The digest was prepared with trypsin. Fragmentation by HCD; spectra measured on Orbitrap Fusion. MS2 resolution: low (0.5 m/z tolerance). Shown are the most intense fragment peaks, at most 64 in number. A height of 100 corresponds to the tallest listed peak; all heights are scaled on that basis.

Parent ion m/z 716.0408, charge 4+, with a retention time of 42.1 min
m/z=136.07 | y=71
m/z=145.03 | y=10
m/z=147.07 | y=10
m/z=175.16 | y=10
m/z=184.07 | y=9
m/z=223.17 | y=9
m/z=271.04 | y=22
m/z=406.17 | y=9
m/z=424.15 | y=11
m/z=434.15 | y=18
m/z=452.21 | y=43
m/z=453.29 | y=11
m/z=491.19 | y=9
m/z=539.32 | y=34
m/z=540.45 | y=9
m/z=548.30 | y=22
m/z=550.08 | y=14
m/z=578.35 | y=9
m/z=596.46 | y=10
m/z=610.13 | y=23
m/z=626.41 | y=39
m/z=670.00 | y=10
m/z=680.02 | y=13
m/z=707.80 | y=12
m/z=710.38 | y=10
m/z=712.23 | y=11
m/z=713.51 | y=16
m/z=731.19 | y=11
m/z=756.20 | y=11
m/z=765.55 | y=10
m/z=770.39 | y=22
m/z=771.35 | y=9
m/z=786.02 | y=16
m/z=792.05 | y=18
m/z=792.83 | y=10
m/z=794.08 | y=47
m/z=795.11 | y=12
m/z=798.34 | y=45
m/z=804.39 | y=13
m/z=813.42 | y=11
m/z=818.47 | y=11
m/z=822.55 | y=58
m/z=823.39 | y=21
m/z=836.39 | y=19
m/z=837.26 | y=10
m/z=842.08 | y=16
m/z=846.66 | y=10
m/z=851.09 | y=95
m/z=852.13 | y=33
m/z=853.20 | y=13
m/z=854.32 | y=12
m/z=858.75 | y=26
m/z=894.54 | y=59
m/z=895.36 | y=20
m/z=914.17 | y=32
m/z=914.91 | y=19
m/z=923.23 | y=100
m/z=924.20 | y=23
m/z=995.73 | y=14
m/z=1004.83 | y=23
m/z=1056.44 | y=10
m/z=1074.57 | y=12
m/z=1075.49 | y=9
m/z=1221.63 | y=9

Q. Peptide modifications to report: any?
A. None.

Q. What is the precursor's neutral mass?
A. Multiplying (m/z − 1.00728) by 4 gives a neutral mass of 2860.134 Da.

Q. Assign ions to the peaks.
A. 175.16 [y(1)] | 539.32 [y(5)] | 626.41 [y(6)] | 770.39 [y(8)] | 1221.63 [y(13)] | 680.02 [y(14)++] | 765.55 [y(17)++] | 794.08 [y(18)++] | 822.55 [y(19)++] | 851.09 [y(20)++] | 894.54 [y(21)++] | 923.23 [y(22)++] | 710.38 [b(9)] | 184.07 [b(3)-H2O] | 271.04 [b(4)-H2O] | 491.19 [b(6)-H2O] | 578.35 [b(7)-H2O] | 836.39 [b(11)-H2O] | 1056.44 [b(13)-H2O] | 434.15 [b(5)-H2O or y(4)-H2O] | 452.21 [y(4) or b(5)] | 136.07 [immonium Y] | 540.45 [y(5) iso1] | 771.35 [y(8) iso1] | 837.26 [b(11)-H2O iso1]

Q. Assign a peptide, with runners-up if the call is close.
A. GGSSYGSGGGSYGSGGGGGGHGSYGSGSSSGGYR, probability 99%

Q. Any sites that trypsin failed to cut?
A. None present.

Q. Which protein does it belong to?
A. Keratin, type II cytoskeletal 1 (KRT1, P04264), residues 555 to 588.

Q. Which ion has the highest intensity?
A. At m/z 923.23: y(22)++, corresponding to the last 22 residues (GSGGGGGGHGSYGSGSSSGGYR), charge 2+.